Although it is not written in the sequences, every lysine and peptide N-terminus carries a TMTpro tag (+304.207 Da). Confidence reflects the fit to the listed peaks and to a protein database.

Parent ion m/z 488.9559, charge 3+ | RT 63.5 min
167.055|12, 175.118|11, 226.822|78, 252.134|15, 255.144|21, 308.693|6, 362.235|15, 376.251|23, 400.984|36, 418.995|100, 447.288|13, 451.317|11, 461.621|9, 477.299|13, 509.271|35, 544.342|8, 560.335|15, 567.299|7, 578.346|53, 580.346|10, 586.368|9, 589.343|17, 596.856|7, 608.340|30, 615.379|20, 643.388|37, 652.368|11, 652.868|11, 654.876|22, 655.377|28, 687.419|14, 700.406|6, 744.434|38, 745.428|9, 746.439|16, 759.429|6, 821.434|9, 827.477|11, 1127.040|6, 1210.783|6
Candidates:
1. GM[Oxidation]VLTGGGALLR, very high
Mods: oxidation on M2
Precursor error: +0.3 ppm
Bonds covered: 7 of 11
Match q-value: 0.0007
Measured neutral mass: 1463.846 Da
Order not shown by the fragments: G7-L11
Peak assignments:
175.12 y1
362.24 b1
509.27 b2
544.34 b3-CH4SO
580.35 a3
586.37 y6
608.34 b3
643.39 y7
744.43 y8

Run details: The proteins had been digested by trypsin. The mass spectrometer used for acquisition was Orbitrap Fusion Lumos.